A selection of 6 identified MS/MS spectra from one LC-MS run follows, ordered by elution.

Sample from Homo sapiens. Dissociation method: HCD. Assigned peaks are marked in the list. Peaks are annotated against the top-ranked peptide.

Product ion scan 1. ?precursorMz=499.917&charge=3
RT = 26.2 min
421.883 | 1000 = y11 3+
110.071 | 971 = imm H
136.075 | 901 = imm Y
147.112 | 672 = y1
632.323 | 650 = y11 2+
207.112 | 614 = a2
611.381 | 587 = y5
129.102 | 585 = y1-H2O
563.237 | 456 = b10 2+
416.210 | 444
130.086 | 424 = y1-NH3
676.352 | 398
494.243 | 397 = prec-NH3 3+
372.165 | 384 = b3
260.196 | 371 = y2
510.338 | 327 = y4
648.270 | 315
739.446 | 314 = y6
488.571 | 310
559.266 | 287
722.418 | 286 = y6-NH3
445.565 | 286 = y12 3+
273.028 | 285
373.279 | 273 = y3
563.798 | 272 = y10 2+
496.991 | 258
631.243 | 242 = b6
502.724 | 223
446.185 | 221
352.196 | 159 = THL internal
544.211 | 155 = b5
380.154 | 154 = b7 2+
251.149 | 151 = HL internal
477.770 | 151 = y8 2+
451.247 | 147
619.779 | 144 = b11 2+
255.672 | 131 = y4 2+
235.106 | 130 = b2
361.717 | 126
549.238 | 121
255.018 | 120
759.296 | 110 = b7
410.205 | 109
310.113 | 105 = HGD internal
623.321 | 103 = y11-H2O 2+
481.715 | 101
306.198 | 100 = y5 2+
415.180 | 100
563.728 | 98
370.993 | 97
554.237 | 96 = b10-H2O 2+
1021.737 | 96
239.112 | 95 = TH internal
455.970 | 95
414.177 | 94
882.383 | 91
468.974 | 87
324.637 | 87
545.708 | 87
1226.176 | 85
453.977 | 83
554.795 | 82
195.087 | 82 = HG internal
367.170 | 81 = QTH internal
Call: YAHGDSQQTHLLK 99%
Formula: C65H100N20O21
Organism: Homo sapiens

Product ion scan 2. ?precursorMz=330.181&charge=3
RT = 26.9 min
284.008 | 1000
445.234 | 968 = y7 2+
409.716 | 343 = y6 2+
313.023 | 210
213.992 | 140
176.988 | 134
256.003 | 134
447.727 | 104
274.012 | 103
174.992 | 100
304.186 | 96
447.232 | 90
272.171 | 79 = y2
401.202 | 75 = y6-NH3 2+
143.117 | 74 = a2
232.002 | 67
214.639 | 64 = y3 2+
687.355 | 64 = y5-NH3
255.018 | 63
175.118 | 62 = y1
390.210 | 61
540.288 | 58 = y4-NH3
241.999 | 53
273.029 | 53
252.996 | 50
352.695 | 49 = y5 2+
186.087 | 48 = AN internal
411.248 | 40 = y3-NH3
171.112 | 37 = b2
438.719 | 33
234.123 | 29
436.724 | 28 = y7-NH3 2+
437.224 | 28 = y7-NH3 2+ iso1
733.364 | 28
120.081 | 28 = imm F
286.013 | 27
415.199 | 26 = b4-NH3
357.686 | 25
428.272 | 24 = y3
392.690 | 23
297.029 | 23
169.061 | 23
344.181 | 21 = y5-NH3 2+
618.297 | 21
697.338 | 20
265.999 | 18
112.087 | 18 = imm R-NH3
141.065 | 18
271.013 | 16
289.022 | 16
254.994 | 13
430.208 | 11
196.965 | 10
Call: VANFERPR 99%
Formula: C43H69N15O12
Organism: Homo sapiens

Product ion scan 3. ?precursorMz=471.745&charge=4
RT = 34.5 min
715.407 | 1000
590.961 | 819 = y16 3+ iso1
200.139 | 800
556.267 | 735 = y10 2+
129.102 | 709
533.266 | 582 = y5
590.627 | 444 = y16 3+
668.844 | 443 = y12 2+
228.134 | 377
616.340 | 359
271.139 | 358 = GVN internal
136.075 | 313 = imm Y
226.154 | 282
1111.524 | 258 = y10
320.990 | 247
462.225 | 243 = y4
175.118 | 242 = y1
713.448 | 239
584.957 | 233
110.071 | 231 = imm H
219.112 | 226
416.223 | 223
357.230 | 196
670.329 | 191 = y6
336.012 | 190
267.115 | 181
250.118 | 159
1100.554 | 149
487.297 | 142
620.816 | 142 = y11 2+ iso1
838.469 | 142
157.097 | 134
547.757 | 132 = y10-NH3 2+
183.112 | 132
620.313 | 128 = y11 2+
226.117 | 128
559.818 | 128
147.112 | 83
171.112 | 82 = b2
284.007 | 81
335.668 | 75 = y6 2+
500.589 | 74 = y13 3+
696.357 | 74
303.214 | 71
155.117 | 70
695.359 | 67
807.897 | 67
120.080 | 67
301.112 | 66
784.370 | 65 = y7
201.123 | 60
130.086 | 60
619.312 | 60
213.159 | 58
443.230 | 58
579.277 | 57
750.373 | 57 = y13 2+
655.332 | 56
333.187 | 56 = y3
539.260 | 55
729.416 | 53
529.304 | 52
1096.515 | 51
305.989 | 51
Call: IGVNYPKPMVNHAEASR at M+1 90%
Formula: C82H131N25O24S
Organism: Homo sapiens

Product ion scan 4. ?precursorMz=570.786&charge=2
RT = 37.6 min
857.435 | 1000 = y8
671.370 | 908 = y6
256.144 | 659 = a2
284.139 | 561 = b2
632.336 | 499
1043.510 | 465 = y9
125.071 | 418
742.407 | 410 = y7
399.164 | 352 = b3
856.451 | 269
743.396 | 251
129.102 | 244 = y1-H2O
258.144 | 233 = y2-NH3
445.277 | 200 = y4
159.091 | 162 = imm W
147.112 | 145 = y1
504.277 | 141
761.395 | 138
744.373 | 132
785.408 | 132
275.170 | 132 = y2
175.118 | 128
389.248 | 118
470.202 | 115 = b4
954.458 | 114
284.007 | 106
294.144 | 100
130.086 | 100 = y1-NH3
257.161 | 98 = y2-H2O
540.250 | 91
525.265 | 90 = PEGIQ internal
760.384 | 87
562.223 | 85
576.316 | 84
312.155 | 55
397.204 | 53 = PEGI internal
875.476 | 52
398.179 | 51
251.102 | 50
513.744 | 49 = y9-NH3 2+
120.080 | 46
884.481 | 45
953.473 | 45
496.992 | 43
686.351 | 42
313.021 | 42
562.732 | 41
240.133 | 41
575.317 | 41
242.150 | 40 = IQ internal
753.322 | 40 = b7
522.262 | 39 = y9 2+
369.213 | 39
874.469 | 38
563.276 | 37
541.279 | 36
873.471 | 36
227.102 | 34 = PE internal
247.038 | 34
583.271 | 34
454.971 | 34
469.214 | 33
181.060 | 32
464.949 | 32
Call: PWN[+0.9840]APEGIQK 99%
Formula: C52H77N13O16
Organism: Homo sapiens

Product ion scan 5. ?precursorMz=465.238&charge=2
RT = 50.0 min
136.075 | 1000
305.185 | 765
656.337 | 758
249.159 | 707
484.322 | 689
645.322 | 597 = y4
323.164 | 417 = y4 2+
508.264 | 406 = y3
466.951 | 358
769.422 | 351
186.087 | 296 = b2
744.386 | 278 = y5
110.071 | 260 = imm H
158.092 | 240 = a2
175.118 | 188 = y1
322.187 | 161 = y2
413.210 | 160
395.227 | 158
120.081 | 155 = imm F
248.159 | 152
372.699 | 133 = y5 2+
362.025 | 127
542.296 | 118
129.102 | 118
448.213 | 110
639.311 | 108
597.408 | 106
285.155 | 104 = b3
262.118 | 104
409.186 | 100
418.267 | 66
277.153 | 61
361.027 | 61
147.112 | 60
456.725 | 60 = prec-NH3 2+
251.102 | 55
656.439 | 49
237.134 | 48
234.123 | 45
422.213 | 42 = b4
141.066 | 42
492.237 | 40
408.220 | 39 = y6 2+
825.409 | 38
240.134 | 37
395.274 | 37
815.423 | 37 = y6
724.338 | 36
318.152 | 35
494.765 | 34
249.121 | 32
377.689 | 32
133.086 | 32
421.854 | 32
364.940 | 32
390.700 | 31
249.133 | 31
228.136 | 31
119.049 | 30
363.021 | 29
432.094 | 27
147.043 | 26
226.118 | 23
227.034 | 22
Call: NAVHWFR 99%
Formula: C44H60N14O9
Organism: Homo sapiens

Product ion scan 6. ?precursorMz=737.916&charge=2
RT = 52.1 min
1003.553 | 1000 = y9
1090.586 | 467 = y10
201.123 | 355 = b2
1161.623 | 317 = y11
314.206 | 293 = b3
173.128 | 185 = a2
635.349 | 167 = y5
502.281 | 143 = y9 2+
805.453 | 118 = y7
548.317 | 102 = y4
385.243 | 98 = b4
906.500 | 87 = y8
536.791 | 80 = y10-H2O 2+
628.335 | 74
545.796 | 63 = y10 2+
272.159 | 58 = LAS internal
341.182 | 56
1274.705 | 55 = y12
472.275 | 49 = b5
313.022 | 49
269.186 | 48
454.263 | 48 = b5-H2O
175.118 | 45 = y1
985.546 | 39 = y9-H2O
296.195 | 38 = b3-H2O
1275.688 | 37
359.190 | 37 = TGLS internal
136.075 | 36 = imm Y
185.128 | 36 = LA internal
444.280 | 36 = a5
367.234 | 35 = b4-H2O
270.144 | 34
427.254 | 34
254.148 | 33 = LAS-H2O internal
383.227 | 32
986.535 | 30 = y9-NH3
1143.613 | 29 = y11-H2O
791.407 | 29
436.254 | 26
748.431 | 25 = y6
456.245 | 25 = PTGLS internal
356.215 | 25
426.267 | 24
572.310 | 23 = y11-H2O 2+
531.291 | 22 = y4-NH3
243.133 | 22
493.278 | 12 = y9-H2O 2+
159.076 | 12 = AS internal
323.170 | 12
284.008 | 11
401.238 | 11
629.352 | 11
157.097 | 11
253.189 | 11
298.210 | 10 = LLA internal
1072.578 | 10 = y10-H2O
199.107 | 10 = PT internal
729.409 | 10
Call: SLLASPTGLSPYLR 99%
Formula: C67H111N17O20